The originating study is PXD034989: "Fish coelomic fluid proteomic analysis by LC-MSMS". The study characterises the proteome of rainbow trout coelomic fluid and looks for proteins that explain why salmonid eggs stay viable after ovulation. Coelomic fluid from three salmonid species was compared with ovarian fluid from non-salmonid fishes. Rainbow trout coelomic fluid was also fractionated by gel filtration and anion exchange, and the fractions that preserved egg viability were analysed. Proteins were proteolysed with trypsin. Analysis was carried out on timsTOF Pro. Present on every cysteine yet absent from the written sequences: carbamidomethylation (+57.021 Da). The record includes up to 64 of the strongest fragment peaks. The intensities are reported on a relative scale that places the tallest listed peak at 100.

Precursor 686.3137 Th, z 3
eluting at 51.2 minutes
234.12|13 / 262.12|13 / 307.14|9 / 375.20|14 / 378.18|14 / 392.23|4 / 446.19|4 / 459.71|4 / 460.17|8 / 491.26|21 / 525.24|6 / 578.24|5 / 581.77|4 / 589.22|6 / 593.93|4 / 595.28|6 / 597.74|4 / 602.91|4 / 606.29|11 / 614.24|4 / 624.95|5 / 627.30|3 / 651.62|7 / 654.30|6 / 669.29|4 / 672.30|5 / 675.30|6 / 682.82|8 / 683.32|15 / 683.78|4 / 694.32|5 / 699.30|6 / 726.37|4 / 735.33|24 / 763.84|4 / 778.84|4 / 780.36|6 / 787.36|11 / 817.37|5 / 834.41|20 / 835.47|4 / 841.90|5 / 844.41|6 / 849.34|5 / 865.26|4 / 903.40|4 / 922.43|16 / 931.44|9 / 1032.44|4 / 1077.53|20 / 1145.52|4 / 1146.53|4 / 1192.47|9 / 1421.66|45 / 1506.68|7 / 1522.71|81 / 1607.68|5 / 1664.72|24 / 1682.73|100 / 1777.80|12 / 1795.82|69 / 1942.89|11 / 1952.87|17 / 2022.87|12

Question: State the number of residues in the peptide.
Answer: Number of residues: 18.

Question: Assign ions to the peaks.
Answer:
234.12: a2
262.12: b2
307.14: y2
375.20: b3
378.18: y3
491.26: y4
595.28: y10-NH3++
606.29: y5
654.30: y11++
682.82: y12++
735.33: y6
817.37: y7-NH3
834.41: y7
1077.53: y9
1421.66: y13
1522.71: y14
1664.72: y15-H2O
1682.73: y15
1777.80: y16-H2O
1795.82: y16
1942.89: y17

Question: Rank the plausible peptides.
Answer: NFLCTGGTEDKVEDIACK (very strong, 99%)

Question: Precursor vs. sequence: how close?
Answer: Calculated m/z: 686.3153; error: -2.4 ppm.

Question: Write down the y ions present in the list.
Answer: y2, y3, y4, y5, y6, y7, y9, y11, y12, y13, y14, y15, y16 and y17.

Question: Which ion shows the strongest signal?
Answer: The peak at m/z 1682.73 is assigned to y15, which represents the last 15 residues (CTGGTEDKVEDIACK), charge 1+.